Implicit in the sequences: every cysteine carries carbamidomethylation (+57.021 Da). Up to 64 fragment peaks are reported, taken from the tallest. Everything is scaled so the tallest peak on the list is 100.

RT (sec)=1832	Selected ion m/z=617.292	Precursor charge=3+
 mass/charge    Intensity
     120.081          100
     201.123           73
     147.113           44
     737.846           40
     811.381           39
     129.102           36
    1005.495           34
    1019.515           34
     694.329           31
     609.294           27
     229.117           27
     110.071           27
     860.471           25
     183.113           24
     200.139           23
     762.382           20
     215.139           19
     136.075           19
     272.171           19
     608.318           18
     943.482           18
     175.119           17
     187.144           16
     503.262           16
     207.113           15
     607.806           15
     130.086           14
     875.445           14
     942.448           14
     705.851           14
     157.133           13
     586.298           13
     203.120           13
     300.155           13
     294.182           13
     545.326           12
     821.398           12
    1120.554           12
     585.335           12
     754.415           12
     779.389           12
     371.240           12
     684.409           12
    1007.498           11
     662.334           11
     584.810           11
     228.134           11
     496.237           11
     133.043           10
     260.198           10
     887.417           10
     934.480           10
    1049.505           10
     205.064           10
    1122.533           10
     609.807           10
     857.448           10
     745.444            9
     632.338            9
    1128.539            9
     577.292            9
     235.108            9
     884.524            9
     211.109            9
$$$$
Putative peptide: EVFSSENAEHEAM(+15.99)LLK, probability 99%
Mods: oxidation on M13 | Bonds covered: 8 of 15 | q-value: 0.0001
Peak labels: imm. H at 110.071, imm. F at 120.081, y1-H2O at 129.102, y1-NH3 at 130.086, y1 at 147.113, y3²⁺ at 187.144, a2 at 201.123, b2-H2O at 211.109, b2 at 229.117, y2 at 260.198, y10-H2O²⁺ at 577.292, y10²⁺ at 586.298, y12-CH4SO²⁺ at 662.334, y12²⁺ at 694.329, y13-CH4SO²⁺ at 705.851, y13²⁺ at 737.846, y14²⁺ at 811.381, y7 at 857.448

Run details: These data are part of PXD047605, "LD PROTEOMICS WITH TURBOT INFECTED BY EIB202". Species sampled: Scophthalmus maximus. Recorded for this sample: material: liver lipid droplets; time: 48 hours post-injection; treatment: PBS injection (control). Cleaved with trypsin. Mass spectrometer: Q Exactive HF. Fragmentation method: HCD.